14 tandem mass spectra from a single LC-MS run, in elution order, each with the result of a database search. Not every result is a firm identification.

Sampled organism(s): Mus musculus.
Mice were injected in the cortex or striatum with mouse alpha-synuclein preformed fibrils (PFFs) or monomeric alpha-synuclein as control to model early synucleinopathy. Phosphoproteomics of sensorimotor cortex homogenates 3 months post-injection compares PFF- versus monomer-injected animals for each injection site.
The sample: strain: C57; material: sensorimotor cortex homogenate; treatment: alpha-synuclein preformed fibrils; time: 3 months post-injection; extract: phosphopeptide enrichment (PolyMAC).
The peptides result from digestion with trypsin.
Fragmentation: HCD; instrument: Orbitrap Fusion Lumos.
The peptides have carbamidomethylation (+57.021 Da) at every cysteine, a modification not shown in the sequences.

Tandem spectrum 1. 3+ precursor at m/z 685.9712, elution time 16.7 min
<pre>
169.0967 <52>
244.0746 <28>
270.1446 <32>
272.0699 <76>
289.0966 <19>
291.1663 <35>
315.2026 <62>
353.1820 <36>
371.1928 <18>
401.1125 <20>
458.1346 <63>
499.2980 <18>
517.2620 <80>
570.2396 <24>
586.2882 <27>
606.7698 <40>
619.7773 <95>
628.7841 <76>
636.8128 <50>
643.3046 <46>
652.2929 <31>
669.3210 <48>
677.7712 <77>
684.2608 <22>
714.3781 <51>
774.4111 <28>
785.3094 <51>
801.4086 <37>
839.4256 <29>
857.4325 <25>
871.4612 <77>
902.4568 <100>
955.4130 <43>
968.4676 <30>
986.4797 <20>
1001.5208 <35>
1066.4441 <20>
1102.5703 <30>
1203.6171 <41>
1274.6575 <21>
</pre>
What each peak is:
ion	m/z
y5	499.2980
y8 +STS	774.4111
y9 +P	871.4612
y10-NH3	968.4676
ID: SSSKESS[Phospho]PNSNPSTSPGGIR
Assignment confidence: 25%
Alternatives: S[Phospho]SSKESSPNSNPSTSPGGIR, 10%; SSSKES[Phospho]SPNSNPSTSPGGIR, 10%; SS[Phospho]SKESSPNSNPSTSPGGIR, 5%

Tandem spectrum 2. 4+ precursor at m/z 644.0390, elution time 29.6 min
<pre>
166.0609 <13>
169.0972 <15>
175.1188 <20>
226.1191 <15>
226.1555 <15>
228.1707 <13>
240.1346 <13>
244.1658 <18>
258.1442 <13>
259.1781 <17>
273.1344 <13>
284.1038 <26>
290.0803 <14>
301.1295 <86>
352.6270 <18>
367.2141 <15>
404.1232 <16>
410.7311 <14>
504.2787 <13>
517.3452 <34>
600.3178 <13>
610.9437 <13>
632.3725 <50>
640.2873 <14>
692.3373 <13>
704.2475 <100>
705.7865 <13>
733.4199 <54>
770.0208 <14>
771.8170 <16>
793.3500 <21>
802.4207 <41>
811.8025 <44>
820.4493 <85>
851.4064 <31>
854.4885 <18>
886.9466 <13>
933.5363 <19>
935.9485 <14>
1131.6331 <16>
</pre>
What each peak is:
ion	m/z
y4	517.3452
y4^2+	259.1781
y5 +D	632.3725
y6 +T	733.4199
y6^2+	367.2141
y7 +S	820.4493
y7^2+	410.7311
y8 +L	933.5363
y10 +PT	1131.6331
y14^2+	851.4064
b2 +YH	301.1295
b5 +CEN	704.2475
b5^2+	352.6270
y14-H3PO4^2+	802.4207
b13-H3PO4^2+	771.8170
b13-H2O^2+	811.8025
a2	273.1344
PA internal	169.0972
CE internal	290.0803
CEN internal	404.1232
ID: YHCENPASCRS[Phospho]PTLSTDTLRK
Assignment confidence: 80%
Alternatives: YHCENPAS[Phospho]CRSPTLSTDTLRK, 5%

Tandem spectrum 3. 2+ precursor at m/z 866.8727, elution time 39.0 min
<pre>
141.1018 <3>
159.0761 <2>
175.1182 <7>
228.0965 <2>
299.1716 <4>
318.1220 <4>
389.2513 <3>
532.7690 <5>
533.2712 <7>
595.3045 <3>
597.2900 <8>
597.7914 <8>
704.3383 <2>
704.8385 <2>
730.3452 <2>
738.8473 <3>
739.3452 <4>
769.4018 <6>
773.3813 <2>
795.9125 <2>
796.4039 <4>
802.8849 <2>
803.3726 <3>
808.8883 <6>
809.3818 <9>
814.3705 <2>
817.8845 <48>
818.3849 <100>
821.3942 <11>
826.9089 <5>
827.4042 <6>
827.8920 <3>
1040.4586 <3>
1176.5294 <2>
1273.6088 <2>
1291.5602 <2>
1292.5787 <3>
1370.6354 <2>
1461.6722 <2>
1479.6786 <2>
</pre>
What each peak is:
ion	m/z
y1 +R	175.1182
y4 +FIC	595.3045
y6 +PE	821.3942
y8^2+ +SR	532.7690
y9^2+ +E	597.2900
y11^2+ +VD	704.3383
b2 +SA	159.0761
y2-NH3	318.1220
y10-NH3	1291.5602
y12-H3PO4^2+	738.8473
b3-H3PO4	228.0965
b8-H3PO4	814.3705
b10-H3PO4	1040.4586
parent-H3PO4^2+	817.8845
y8^2+ iso1	533.2712
y9^2+ iso1	597.7914
y11^2+ iso1	704.8385
y12-H3PO4^2+ iso1	739.3452
ID: SAS[Phospho]VDESRPEFICR
Assignment confidence: 98%

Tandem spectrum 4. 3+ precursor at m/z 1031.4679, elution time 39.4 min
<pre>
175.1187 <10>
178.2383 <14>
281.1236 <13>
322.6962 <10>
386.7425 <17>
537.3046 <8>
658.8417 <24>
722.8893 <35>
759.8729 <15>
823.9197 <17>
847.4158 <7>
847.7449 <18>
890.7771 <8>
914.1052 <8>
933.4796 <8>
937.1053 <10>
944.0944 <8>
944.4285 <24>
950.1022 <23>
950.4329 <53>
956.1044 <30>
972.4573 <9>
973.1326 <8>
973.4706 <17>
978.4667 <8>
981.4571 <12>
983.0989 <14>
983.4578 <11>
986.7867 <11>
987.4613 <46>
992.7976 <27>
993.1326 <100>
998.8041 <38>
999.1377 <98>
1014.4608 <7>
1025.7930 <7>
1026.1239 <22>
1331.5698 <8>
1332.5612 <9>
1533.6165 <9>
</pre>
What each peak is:
ion	m/z
y6^2+	386.7425
y12^2+	722.8893
y14^2+ +SD	823.9197
y17^2+ +PSD	973.4706
y24^3+	914.1052
parent-H3PO4^3+	998.8041
parent-NH3^3+	1025.7930
parent-H3PO4^3+ iso1	999.1377
parent-NH3^3+ iso1	1026.1239
ID: QGS[Phospho]AESYTSRPSDSDVSLEEDREALRK
Assignment confidence: 20%
Alternatives: QGSAES[Phospho]YTSRPSDSDVSLEEDREALRK, 15%; QGSAESY[Phospho]TSRPSDSDVSLEEDREALRK, 10%; QGSAESYTS[Phospho]RPSDSDVSLEEDREALRK, 10%

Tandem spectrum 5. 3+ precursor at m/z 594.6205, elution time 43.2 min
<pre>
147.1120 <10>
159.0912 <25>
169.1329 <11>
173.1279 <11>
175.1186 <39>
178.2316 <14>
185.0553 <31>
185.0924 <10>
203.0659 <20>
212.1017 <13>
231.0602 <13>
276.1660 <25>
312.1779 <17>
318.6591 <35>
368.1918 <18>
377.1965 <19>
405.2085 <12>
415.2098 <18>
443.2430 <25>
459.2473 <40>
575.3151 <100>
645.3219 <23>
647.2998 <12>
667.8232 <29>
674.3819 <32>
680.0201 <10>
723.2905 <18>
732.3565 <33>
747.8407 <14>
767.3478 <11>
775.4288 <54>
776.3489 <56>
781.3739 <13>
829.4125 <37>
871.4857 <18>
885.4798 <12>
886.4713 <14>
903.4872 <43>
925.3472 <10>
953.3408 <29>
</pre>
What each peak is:
ion	m/z
y1 +R	175.1186
y2 +T	276.1660
y3 +E	405.2085
y5 +GL	575.3151
y6 +V	674.3819
y7 +T	775.4288
y8 +Q	903.4872
y8-H2O	885.4798
y8-H2O^2+	443.2430
ID: QSVGSGS[Phospho]PVQTVGLETR
Assignment confidence: 55%
Alternatives: QS[Phospho]VGSGSPVQTVGLETR, 20%; QSVGS[Phospho]GSPVQTVGLETR, 15%
Apparently also in the isolation window: DDGCYRGEPSWFHR (3+, m/z 594.59): b2 231.0602, y2 312.1779, y3 459.2473, y4 645.3219, y5 732.3565, y6 829.4125, b8 953.3408

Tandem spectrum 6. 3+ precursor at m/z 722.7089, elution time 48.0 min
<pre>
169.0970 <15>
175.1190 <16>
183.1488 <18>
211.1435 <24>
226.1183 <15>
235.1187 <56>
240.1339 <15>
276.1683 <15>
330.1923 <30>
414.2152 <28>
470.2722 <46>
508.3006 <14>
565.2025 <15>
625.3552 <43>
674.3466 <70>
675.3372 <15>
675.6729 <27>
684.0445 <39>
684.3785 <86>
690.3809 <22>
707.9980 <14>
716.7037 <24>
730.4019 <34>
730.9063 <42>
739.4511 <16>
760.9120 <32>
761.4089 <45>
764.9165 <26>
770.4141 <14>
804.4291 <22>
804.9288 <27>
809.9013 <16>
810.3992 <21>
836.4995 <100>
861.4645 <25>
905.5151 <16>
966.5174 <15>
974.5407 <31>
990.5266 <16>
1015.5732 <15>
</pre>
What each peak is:
ion	m/z
y10	1015.5732
y10^2+	508.3006
y16^2+	809.9013
y19^2+ +LLS	966.5174
b2 +HP	235.1187
y16-H3PO4^2+	760.9120
y17-H3PO4^2+	804.4291
b3-H2O	330.1923
b7-H2O	684.3785
b18-H3PO4^2+	861.4645
parent-H2O^3+	716.7037
y16-H3PO4^2+ iso1	761.4089
y17-H3PO4^2+ iso1	804.9288
y16^2+ iso1	810.3992
ID: HPLLSPGGPQS[Phospho]PLRGSTGSLK
Assignment confidence: 85%

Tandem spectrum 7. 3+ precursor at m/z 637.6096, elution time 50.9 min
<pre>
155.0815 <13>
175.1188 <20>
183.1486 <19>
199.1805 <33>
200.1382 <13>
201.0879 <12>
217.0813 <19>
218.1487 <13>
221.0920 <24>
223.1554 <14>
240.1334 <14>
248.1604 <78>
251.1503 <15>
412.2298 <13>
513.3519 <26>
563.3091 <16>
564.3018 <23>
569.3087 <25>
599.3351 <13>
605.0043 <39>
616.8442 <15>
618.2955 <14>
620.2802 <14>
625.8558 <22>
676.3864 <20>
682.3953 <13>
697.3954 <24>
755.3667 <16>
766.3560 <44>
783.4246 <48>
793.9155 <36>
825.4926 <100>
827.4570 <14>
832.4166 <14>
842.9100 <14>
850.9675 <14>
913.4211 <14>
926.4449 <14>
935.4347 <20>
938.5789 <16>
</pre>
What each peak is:
ion	m/z
y2 +AK	218.1487
y6	564.3018
y8 +SD	766.3560
y9 +F	913.4211
b2 +ES	217.0813
y2-H2O	200.1382
y15-H3PO4^2+	755.3667
ID: ESSPLYS[Phospho]PGFSDSTSAAK
Assignment confidence: 70%
Alternatives: ESS[Phospho]PLYSPGFSDSTSAAK, 15%; ESSPLY[Phospho]SPGFSDSTSAAK, 5%

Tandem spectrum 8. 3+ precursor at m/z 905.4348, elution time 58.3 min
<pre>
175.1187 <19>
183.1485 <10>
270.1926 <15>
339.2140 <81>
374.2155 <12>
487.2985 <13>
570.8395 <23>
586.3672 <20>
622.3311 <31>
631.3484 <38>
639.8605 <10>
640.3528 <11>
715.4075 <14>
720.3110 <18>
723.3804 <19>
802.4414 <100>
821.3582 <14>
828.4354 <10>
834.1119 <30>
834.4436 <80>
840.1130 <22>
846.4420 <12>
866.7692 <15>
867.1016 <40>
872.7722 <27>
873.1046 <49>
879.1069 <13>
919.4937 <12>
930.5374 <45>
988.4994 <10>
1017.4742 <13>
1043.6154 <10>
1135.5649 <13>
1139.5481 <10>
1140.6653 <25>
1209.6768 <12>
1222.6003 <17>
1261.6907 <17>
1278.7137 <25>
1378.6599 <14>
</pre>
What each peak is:
ion	m/z
y1 +R	175.1187
y3 +AQ	374.2155
y4 +L	487.2985
y5 +V	586.3672
y6 +E	715.4075
y7 +S	802.4414
y8 +K	930.5374
y9 +L	1043.6154
y10 +P	1140.6653
y10^2+	570.8395
y21^2+	1139.5481
b2 +RI	270.1926
b6	720.3110
b7 +T	821.3582
b9 +PV	1017.4742
b3-H3PO4	339.2140
b6-H3PO4	622.3311
b7-H3PO4	723.3804
b9-H3PO4	919.4937
b11-H3PO4	1135.5649
b12-H3PO4	1222.6003
parent-H3PO4^3+	872.7722
parent-H3PO4^3+ iso1	873.1046
ID: RIS[Phospho]PADTPVSESSS[Phospho]PLKSEVLAQR
Assignment confidence: 80%
Alternatives: RIS[Phospho]PADTPVSESS[Phospho]SPLKSEVLAQR, 10%; RIS[Phospho]PADTPVSES[Phospho]SSPLKSEVLAQR, 5%

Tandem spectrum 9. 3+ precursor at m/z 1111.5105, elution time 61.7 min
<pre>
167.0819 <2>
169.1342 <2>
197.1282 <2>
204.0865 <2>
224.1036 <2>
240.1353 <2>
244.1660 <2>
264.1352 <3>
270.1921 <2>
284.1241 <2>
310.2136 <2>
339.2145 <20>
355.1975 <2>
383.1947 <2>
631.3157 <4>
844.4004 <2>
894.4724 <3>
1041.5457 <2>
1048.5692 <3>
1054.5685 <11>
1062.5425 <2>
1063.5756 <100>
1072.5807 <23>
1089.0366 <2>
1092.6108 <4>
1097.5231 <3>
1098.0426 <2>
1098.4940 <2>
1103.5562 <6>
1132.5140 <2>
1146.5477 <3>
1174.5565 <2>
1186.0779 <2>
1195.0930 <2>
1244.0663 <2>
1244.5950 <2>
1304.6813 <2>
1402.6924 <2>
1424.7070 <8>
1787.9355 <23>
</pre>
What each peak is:
ion	m/z
y6	631.3157
y20-H3PO4^2+	1097.5231
ID: AAGLVNPGS[Phospho]PPPPTQQNQYIHISSS[Phospho]PQSSGR
Assignment confidence: 35%
Alternatives: AAGLVNPGS[Phospho]PPPPTQQNQYIHISS[Phospho]SPQSSGR, 10%; AAGLVNPGS[Phospho]PPPPTQQNQYIHIS[Phospho]SSPQSSGR, 10%

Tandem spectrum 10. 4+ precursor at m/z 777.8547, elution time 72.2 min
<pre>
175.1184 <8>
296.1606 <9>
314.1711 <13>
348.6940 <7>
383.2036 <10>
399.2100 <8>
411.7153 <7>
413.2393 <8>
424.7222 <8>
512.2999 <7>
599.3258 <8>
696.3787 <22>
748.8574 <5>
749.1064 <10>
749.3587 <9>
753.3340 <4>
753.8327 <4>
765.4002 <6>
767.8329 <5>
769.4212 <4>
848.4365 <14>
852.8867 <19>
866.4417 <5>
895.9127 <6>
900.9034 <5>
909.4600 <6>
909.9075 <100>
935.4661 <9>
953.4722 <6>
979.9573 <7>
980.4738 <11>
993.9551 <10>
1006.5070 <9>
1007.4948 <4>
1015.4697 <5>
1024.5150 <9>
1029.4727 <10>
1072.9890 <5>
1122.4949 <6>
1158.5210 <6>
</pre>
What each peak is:
ion	m/z
y1 +R	175.1184
y3 +SH	399.2100
y4 +L	512.2999
y5 +S	599.3258
y6 +P	696.3787
y6^2+	348.6940
y10	1122.4949
y22^3+	753.3340
y7-H3PO4	765.4002
y7-H3PO4^2+	383.2036
y8-H3PO4	866.4417
y9-H3PO4	953.4722
y10-H3PO4	1024.5150
ID: AT[Phospho]VVVEATEPEPSGSIGNPAASTS[Phospho]PSLSHR
Assignment confidence: 45%
Alternatives: ATVVVEATEPEPS[Phospho]GSIGNPAASTS[Phospho]PSLSHR, 15%; ATVVVEATEPEPSGS[Phospho]IGNPAASTS[Phospho]PSLSHR, 15%; ATVVVEAT[Phospho]EPEPSGSIGNPAASTS[Phospho]PSLSHR, 15%

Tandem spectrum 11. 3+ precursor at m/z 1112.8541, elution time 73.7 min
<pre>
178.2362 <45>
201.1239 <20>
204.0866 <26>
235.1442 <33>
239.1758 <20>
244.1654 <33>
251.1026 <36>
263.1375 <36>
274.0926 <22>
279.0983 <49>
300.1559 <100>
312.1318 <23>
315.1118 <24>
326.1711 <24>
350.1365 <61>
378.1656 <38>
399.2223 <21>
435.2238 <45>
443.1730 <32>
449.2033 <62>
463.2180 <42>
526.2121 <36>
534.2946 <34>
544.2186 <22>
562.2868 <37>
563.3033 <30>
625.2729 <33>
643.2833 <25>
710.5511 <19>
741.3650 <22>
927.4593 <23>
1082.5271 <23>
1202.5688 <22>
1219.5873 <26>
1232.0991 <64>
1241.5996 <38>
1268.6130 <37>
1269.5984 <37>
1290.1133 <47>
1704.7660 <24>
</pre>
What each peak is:
ion	m/z
y2 +PK	244.1654
y11	1268.6130
b3 +LAD	300.1559
b4 +Y	463.2180
b5 +V	562.2868
a4	435.2238
a5	534.2946
ID: LADYVVPGCQTVLS[Phospho]PTASEPDTTLTKTS[Phospho]PK
Assignment confidence: 25%
Alternatives: LADYVVPGCQTVLSPTAS[Phospho]EPDTTLTKTS[Phospho]PK, 10%; LADYVVPGCQTVLSPT[Phospho]ASEPDTTLTKTS[Phospho]PK, 5%

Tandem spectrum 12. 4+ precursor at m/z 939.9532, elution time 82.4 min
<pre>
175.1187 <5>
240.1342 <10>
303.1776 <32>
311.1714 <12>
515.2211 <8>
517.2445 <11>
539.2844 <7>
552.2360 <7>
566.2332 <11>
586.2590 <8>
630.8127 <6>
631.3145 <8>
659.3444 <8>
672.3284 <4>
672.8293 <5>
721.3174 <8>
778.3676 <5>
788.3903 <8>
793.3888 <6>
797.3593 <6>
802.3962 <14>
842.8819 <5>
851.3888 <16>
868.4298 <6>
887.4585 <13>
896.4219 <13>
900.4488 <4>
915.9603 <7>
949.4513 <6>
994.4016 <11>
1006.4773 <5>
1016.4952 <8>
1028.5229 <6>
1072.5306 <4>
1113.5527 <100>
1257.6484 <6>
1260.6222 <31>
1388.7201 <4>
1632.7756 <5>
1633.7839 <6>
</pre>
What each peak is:
ion	m/z
y1 +R	175.1187
y2 +Q	303.1776
y5 +LQD	659.3444
y6 +E	788.3903
y7 +V	887.4585
y8 +E	1016.4952
y9 +P	1113.5527
y10 +F	1260.6222
y10^2+	630.8127
y11 +K	1388.7201
y13 +DE	1632.7756
y17^2+	1028.5229
b9	994.4016
b10^2+ +H	566.2332
b15^2+	851.3888
b17^2+ +PV	949.4513
b18^2+ +N	1006.4773
b5-H3PO4	515.2211
b6-H3PO4	586.2590
b8-H3PO4	797.3593
b9-H3PO4	896.4219
b10-H3PO4^2+	517.2445
b13-H2O^2+	721.3174
b15-H3PO4^2+	802.3962
b17-H3PO4^2+	900.4488
PNV internal	311.1714
PVNID internal	539.2844
y10^2+ iso1	631.3145
y13 iso1	1633.7839
ID: DRSSS[Phospho]APNVHINTIEPVNIDEKFPEVELQDQR
Assignment confidence: 40%
Alternatives: DRSS[Phospho]SAPNVHINTIEPVNIDEKFPEVELQDQR, 30%; DRS[Phospho]SSAPNVHINTIEPVNIDEKFPEVELQDQR, 25%

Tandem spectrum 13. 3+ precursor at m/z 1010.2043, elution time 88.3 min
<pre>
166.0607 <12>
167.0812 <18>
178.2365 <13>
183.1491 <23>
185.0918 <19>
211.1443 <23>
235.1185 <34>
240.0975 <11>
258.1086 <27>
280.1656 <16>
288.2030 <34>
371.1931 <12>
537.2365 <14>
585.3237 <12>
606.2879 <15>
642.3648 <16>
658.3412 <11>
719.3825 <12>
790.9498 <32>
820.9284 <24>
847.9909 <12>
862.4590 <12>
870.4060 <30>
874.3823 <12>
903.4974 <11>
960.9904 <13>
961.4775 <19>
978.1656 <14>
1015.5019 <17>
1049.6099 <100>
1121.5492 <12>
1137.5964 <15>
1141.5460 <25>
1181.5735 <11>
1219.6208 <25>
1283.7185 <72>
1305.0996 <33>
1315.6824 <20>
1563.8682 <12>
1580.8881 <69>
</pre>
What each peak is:
ion	m/z
y10	1049.6099
y12 +PH	1283.7185
y12^2+	642.3648
y15 +PSI	1580.8881
y15^2+	790.9498
b2 +QE	258.1086
b3 +I	371.1931
y11-NH3^2+	585.3237
y15-NH3	1563.8682
b2-H2O	240.0975
ID: QEINS[Phospho]PTSTVVVIPSIPHPSLNHGLLAK
Assignment confidence: 50%

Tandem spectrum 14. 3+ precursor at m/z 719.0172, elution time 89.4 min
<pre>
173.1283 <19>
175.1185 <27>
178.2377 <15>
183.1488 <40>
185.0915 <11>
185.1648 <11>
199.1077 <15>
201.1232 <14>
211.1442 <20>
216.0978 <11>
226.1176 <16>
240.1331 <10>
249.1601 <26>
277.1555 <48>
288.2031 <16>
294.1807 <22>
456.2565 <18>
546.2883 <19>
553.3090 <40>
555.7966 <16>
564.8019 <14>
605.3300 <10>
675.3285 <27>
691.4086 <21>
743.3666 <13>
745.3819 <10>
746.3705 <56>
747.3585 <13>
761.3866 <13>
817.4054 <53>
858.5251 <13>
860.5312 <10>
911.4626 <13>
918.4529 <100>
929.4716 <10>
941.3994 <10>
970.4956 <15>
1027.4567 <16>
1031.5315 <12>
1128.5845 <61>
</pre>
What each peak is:
ion	m/z
y1 +R	175.1185
y2 +L	288.2031
y4 +EE	546.2883
y5 +E	675.3285
y6 +A	746.3705
y7 +A	817.4054
y8 +T	918.4529
y9 +L	1031.5315
y10 +P	1128.5845
y10^2+	564.8019
b2 +YL	277.1555
b5 +LSQ	605.3300
b9	1027.4567
y10-H2O^2+	555.7966
b7-H3PO4	761.3866
b9-H3PO4	929.4716
a2	249.1601
LS-CO internal	173.1283
PL-CO internal	183.1488
LS internal	201.1232
PL internal	211.1442
SQ internal	216.0978
ID: YLLSQSS[Phospho]PAPLTAAEEELR
Assignment confidence: 75%
Alternatives: YLLSQS[Phospho]SPAPLTAAEEELR, 25%